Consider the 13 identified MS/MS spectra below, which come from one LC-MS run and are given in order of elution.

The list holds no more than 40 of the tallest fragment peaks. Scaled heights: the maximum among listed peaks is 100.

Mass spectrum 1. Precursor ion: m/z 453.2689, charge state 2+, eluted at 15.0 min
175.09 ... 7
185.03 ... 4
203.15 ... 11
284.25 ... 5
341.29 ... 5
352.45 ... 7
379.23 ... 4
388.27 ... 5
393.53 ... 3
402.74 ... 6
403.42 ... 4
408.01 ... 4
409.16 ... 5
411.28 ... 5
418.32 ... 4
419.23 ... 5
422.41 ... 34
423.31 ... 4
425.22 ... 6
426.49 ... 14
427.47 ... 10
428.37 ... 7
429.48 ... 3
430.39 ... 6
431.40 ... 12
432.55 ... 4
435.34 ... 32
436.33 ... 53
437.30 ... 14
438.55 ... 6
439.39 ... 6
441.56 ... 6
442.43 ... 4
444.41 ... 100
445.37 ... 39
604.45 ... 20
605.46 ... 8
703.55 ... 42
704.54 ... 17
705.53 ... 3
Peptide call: TTVSELKK [very high, 99%]
Molecular formula: C39H72N10O14
Species: Butyrivibrio fibrisolvens
Ion assignments: 444.41 is prec-H2O^2+, 703.55 is y6, 604.45 is y5, 704.54 is y6 13C, 203.15 is b2, 605.46 is y5 13C, 175.09 is a2, 388.27 is y3, 284.25 is b3-H2O, 185.03 is b2-H2O

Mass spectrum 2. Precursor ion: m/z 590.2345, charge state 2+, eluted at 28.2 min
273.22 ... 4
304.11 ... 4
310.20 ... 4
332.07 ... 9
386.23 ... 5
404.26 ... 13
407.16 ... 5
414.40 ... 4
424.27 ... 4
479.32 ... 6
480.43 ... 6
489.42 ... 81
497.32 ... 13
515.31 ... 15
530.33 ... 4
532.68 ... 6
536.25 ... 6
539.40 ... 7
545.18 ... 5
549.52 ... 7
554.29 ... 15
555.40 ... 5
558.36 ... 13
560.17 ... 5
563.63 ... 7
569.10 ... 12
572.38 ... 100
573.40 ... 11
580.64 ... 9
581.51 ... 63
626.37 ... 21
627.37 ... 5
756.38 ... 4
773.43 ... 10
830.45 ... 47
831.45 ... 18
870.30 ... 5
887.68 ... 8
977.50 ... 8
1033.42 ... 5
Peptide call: DSFGM[+15.9949]SDNYK [very high, 99%]
Molecular formula: C49H70N12O20S
Species: Butyrivibrio fibrisolvens
Ion assignments: 489.42 is y8^2+, 581.51 is prec-H2O^2+, 830.45 is y7, 626.37 is y5, 831.45 is y7 13C, 554.29 is b5, 773.43 is y6, 332.07 is b3-H2O, 977.50 is y8, 539.40 is y4, 536.25 is b5-H2O, 870.30 is b8, 627.37 is y5 13C, 1033.42 is b9, 555.40 is b5 13C, 407.16 is b4, 310.20 is y2, 424.27 is y3

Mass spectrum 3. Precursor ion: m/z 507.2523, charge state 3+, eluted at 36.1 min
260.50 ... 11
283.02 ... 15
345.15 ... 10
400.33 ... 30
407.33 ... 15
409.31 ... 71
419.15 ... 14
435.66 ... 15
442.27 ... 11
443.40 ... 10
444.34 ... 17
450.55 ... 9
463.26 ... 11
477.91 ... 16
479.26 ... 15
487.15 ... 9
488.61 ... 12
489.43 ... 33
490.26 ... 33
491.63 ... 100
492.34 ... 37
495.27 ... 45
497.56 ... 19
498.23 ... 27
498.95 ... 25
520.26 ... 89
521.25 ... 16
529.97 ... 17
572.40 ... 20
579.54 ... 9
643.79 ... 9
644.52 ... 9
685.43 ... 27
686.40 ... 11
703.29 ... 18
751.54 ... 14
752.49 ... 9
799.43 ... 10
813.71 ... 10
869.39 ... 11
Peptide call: TNEVTSAPSLPM[+15.9949]TR [high, 90%]
Molecular formula: C62H106N18O24S
Species: Butyrivibrio fibrisolvens
Ion assignments: 491.63 is b10-H2O^2+, 520.26 is y4, 409.31 is y7^2+, 400.33 is y7-H2O^2+ or b8^2+, 703.29 is b7, 444.34 is b9^2+ or b4, 521.25 is y4 13C, 488.61 is y9^2+, 345.15 is b3

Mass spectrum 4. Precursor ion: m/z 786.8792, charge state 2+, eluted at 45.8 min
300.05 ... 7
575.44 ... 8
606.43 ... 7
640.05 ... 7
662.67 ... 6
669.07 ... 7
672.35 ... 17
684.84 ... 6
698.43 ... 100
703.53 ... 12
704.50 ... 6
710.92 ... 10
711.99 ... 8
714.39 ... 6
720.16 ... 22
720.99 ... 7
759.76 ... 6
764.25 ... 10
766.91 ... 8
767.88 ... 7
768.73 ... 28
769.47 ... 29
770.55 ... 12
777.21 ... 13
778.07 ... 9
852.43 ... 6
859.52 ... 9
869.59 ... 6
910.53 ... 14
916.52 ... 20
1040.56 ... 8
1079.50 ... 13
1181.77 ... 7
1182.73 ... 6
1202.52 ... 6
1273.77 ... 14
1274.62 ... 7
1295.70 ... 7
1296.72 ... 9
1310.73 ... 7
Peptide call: WLATGGKPVGDVEED [very high, 99%]
Molecular formula: C69H105N17O25
Species: Butyrivibrio fibrisolvens
Ion assignments: 910.53 is b9, 1273.77 is y13, 859.52 is y8, 606.43 is y5, 1274.62 is y13 13C, 1181.77 is b12, 1310.73 is b13, 1202.52 is y12, 1182.73 is b12 13C, 714.39 is b7

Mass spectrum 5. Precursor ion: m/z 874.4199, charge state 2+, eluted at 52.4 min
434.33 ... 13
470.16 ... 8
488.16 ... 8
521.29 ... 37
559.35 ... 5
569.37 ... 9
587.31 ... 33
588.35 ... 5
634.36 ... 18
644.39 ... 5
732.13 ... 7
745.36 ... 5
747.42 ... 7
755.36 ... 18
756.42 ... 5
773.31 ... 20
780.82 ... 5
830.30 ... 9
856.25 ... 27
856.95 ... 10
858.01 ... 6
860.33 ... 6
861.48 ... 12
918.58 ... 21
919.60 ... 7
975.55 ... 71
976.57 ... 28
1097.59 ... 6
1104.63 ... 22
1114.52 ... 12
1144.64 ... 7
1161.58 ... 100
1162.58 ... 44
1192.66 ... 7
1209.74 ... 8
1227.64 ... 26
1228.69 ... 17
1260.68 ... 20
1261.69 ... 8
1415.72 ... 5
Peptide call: GLDSDVGEGGNLLSTGEK [very high, 99%]
Molecular formula: C71H118N20O31
Species: Butyrivibrio fibrisolvens
Ion assignments: 1161.58 is y12, 975.55 is y10, 1162.58 is y12 13C, 521.29 is y5, 587.31 is b6, 976.57 is y10 13C, 1227.64 is b13, 1104.63 is y11, 918.58 is y9, 1260.68 is y13, 773.31 is b8, 634.36 is y6, 755.36 is b8-H2O, 1228.69 is b13 13C, 434.33 is y4, 1114.52 is b12, 861.48 is y8, 830.30 is b9, 569.37 is b6-H2O, 1261.69 is y13 13C, 470.16 is b5-H2O, 1209.74 is b13-H2O, 488.16 is b5, 732.13 is y15^2+, 747.42 is y7, 919.60 is y9 13C, 1144.64 is y12-NH3, 1097.59 is b12-NH3, 756.42 is b8-H2O 13C, 588.35 is b6 13C, 644.39 is b7, 1415.72 is b15, 745.36 is a8, 559.35 is a6

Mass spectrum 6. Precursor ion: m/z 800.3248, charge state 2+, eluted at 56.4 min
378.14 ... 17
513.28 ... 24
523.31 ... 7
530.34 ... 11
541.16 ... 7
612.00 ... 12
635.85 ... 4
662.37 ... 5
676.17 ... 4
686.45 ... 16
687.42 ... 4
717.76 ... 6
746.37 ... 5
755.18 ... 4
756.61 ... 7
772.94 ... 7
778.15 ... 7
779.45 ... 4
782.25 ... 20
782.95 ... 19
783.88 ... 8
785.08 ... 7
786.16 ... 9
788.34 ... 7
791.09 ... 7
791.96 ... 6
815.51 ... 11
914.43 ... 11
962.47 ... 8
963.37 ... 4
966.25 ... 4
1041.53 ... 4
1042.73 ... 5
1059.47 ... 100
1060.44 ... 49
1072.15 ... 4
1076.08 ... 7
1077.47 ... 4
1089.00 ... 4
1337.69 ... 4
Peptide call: FDDYPFEYSGGM[+15.9949]R [very high, 99%]
Molecular formula: C72H94N16O24S
Species: Butyrivibrio fibrisolvens
Ion assignments: 1059.47 is y9, 1060.44 is y9 13C, 513.28 is a4, 378.14 is b3, 686.45 is y6, 612.00 is y10^2+, 815.51 is y7, 914.43 is b7, 530.34 is y9^2+, 962.47 is y8, 541.16 is b4, 1077.47 is b8, 1337.69 is y11, 1041.53 is y9-H2O, 963.37 is y8 13C, 687.42 is y6 13C

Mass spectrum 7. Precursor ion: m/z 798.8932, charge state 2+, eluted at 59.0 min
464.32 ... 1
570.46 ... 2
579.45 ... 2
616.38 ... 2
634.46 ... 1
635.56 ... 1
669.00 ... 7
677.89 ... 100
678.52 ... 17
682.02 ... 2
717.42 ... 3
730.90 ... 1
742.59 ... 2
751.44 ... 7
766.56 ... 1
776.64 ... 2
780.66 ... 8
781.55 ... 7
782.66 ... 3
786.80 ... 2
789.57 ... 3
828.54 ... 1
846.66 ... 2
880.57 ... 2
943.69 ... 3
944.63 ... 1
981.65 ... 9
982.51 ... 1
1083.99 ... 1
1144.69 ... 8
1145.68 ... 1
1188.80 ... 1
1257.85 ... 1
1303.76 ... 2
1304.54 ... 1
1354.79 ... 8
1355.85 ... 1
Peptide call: IEPLYTEGDDAVFK [very high, 99%]
Molecular formula: C73H109N15O25
Species: Butyrivibrio fibrisolvens
Ion assignments: 677.89 is y12^2+, 981.65 is y9, 1354.79 is y12, 1144.69 is y10, 669.00 is y12-H2O^2+, 751.44 is y7, 717.42 is b6, 616.38 is b5, 846.66 is b7, 579.45 is y5, 1303.76 is b12, 982.51 is y9 13C, 1355.85 is y12 13C, 1145.68 is y10 13C

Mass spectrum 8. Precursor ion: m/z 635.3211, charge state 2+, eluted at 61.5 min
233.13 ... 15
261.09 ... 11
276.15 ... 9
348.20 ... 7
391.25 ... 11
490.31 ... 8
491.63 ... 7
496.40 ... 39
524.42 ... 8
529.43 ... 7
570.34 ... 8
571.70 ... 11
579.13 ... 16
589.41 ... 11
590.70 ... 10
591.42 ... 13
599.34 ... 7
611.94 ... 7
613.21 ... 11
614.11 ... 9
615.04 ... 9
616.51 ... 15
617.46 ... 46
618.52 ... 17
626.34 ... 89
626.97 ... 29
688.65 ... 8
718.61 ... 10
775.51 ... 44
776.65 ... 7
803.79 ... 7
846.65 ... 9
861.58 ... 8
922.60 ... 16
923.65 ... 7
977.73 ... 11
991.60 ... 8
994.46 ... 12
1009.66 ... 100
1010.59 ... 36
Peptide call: IFSFGEVVDEK [very high, 99%]
Molecular formula: C59H88N12O19
Species: Butyrivibrio fibrisolvens
Ion assignments: 1009.66 is y9, 626.34 is prec-H2O^2+, 775.51 is y7, 496.40 is y9-H2O^2+, 1010.59 is y9 13C, 922.60 is y8, 579.13 is y10^2+, 233.13 is a2, 994.46 is b9, 391.25 is y3, 589.41 is y5, 261.09 is b2, 718.61 is y6, 276.15 is y2, 991.60 is y9-H2O, 490.31 is y4, 861.58 is b8-H2O, 524.42 is a5, 776.65 is y7 13C, 923.65 is y8 13C, 348.20 is b3

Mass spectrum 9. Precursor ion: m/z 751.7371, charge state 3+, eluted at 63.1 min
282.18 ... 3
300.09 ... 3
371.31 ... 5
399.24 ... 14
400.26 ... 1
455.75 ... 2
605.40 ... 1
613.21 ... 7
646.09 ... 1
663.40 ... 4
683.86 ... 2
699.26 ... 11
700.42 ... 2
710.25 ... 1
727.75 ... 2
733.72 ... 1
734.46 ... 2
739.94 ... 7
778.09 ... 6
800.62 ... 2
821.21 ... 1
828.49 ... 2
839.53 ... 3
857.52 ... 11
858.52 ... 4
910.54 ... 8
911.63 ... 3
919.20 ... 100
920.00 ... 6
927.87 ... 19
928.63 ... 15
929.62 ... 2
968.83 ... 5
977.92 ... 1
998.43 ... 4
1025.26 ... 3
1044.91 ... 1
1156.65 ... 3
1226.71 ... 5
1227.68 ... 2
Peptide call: VSLVPVDESGNEVAGTPIAGTIK [high, 90%]
Molecular formula: C98H165N25O35
Species: Butyrivibrio fibrisolvens
Ion assignments: 927.87 is y19^2+, 399.24 is b4, 857.52 is y9, 910.54 is y10-H2O, 778.09 is b16^2+, 371.31 is a4, 1226.71 is b12, 663.40 is b13^2+, 858.52 is y9 13C, 282.18 is b3-H2O, 300.09 is b3, 1025.26 is y21-H2O^2+, 911.63 is y10-H2O 13C, 1156.65 is y12, 1227.68 is b12 13C, 400.26 is b4 13C

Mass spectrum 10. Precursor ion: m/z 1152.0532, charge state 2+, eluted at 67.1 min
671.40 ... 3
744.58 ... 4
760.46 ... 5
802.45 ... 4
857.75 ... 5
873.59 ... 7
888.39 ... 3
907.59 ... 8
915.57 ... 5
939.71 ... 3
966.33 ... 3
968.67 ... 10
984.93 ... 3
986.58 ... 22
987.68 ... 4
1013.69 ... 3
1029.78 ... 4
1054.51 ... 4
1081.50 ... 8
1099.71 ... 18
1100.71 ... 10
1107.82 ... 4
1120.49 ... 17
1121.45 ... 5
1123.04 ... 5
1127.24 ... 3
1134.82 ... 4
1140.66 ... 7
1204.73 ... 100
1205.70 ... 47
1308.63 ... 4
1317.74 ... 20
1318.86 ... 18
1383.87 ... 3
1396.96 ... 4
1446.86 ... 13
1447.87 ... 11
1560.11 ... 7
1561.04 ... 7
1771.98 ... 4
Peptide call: ALIDDSEIELPEAM[+15.9949]VETQQR [high, 90%]
Molecular formula: C96H159N25O38S
Species: Butyrivibrio fibrisolvens
Ion assignments: 1204.73 is y10, 1205.70 is y10 13C, 986.58 is b9, 1317.74 is y11, 1099.71 is b10, 1318.86 is y11 13C, 1446.86 is y12, 1447.87 is y12 13C, 1100.71 is b10 13C, 968.67 is b9-H2O, 907.59 is y7, 857.75 is b8, 760.46 is y6, 987.68 is b9 13C, 1771.98 is b16, 744.58 is b7, 1396.96 is b13

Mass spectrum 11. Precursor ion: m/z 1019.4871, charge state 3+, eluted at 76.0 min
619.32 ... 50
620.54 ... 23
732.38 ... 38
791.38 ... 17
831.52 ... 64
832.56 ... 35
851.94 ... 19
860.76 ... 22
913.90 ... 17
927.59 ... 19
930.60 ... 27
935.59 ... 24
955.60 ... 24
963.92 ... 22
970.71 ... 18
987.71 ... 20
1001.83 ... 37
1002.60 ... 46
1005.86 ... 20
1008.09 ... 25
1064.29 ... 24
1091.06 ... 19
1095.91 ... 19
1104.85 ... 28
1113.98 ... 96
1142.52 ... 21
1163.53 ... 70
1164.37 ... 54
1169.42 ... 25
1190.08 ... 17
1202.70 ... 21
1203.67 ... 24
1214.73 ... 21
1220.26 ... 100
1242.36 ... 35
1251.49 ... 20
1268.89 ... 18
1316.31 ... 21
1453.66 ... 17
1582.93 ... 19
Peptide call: AAATLQGYTFSGWVEEGTGEAVVIDENNK [high, 90%]
Molecular formula: C134H202N34O48
Species: Butyrivibrio fibrisolvens
Ion assignments: 1113.98 is b22^2+, 1163.53 is b23^2+, 831.52 is y7, 619.32 is y5, 732.38 is y6, 1242.36 is y23-H2O^2+, 832.56 is y7 13C, 1104.85 is b22-H2O^2+, 930.60 is y8, 1008.09 is y19-H2O^2+, 1064.29 is b21^2+, 935.59 is b18^2+, 963.92 is b19^2+, 1251.49 is y23^2+, 851.94 is y16^2+, 1582.93 is b15, 1453.66 is b14

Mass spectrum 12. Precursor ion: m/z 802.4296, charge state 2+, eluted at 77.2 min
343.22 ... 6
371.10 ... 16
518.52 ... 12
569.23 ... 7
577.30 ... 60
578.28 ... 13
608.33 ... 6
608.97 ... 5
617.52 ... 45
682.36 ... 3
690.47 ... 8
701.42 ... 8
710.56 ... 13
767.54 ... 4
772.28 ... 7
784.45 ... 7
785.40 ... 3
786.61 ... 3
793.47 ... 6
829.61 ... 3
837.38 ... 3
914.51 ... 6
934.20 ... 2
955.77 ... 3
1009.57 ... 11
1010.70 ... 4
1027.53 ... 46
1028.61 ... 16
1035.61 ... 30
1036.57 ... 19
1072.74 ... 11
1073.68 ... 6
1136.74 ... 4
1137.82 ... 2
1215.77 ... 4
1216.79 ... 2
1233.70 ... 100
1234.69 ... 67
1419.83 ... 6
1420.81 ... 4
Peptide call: ALGEPTPTFIPWFK [very high, 99%]
Molecular formula: C80H114N16O19
Species: Butyrivibrio fibrisolvens
Ion assignments: 1233.70 is y10, 1234.69 is y10 13C, 577.30 is y4, 1027.53 is b10, 617.52 is y10^2+, 1035.61 is y8, 1036.57 is y8 13C, 371.10 is b4, 1028.61 is b10 13C, 578.28 is y4 13C, 710.56 is y12^2+, 518.52 is y8^2+, 1009.57 is b10-H2O, 690.47 is y5, 701.42 is y12-H2O^2+, 569.23 is b6, 343.22 is a4, 914.51 is b9, 793.47 is prec-H2O^2+, 1419.83 is y12, 608.33 is y10-H2O^2+, 1010.70 is b10-H2O 13C, 1215.77 is y10-H2O, 1420.81 is y12 13C, 1136.74 is y9, 837.38 is y6, 1137.82 is y9 13C, 1216.79 is y10-H2O 13C

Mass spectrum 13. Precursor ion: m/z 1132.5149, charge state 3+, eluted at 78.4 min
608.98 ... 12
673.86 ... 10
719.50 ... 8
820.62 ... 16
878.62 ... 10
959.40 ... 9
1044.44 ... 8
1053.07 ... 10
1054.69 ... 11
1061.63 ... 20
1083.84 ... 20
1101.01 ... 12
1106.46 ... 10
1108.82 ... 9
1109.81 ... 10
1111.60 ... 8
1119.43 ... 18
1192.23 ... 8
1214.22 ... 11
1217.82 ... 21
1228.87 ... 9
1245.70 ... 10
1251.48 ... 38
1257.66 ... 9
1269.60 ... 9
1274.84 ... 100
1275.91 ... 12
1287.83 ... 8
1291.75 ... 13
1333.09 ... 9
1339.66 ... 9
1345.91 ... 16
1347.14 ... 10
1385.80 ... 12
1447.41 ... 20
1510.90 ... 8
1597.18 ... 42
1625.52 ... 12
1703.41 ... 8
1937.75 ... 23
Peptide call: DFIQNNYTQYDGDESFLAGPTQATDTLWGK [high, 90%]
Molecular formula: C151H215N37O53
Species: Butyrivibrio fibrisolvens
Ion assignments: 1274.84 is y12, 1597.18 is b28^2+, 1251.48 is y23^2+, 1217.82 is y11, 1061.63 is b18^2+, 820.62 is y7, 1345.91 is y13, 1625.52 is b29^2+, 1275.91 is y12 13C, 1385.80 is b11-NH3, 878.62 is b7-NH3, 1333.09 is y24^2+, 1510.90 is y27^2+, 719.50 is y6, 1287.83 is b10

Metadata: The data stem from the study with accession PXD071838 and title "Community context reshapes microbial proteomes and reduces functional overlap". Seven gut bacterial species were grown in YCFA medium with wheat straw fiber or fructose as single cultures, pairwise cultures and four-member consortia to test how community partners reshape each species' proteome. Cell pellets and culture supernatants were profiled by GeLC-MS/MS or fractionated shotgun proteomics. The peptides result from digestion with trypsin. Fragmentation was carried out by CID. Fragments were measured at unit resolution, so match them within 0.5 m/z.